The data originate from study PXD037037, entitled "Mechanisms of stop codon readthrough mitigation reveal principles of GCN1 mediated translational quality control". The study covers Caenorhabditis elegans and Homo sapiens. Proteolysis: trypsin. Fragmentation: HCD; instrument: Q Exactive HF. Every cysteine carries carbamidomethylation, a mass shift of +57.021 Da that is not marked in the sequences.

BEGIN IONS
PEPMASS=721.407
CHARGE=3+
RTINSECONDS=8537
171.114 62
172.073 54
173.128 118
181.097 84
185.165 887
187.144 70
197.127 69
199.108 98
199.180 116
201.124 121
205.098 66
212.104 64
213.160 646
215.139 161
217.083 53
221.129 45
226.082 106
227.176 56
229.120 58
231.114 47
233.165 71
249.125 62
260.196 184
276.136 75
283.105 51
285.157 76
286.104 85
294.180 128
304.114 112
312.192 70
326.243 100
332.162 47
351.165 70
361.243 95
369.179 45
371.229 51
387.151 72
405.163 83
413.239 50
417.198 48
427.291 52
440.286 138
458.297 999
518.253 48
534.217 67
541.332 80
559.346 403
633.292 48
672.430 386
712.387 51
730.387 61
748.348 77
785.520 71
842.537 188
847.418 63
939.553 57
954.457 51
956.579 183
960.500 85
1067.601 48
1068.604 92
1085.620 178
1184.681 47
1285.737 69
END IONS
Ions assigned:
| m/z | ion |
|---|---|
| 171.114 | int. GL |
| 172.073 | int. NG |
| 173.128 | int. TV-CO |
| 181.097 | int. TP-H2O |
| 185.165 | a2 |
| 187.144 | int. LT-CO |
| 197.127 | int. LT-H2O |
| 199.108 | int. TP |
| 199.180 | int. IL-CO |
| 201.124 | int. TV |
| 213.160 | b2 |
| 215.139 | int. LT |
| 217.083 | int. DT |
| 221.129 | int. TF-CO |
| 227.176 | int. IL |
| 229.120 | int. VE |
| 231.114 | int. TF-H2O |
| 249.125 | int. TF |
| 260.196 | y2 |
| 285.157 | int. NGL |
| 286.104 | int. TSD-H2O |
| 294.180 | int. LTP-H2O |
| 304.114 | int. TSD |
| 312.192 | int. LTP |
| 326.243 | b3 |
| 361.243 | y3 |
| 405.163 | int. TSDT |
| 413.239 | int. LTPT |
| 417.198 | int. LTSD |
| 427.291 | b4 |
| 440.286 | y4-H2O |
| 458.297 | y4 |
| 541.332 | y5-H2O |
| 559.346 | y5 |
| 672.430 | y6 |
| 712.387 | b7-H2O |
| 785.520 | y7 |
| 842.537 | y8 |
| 939.553 | y9-NH3 |
| 956.579 | y9 |
| 960.500 | b9-H2O |
| 1067.601 | y10-H2O |
| 1068.604 | y10-NH3 |
| 1085.620 | y10 |
| 1184.681 | y11 |
| 1285.737 | y12 |
Interpretation: VILTSDTFTVENGLLTPTLK (confident)
Formula: C98H164N22O32 | Theoretical neutral mass: 2161.1882 Da | Bonds covered: 14 of 19 | Order not shown by the fragments: V1-I2, S5-F8, L19-K20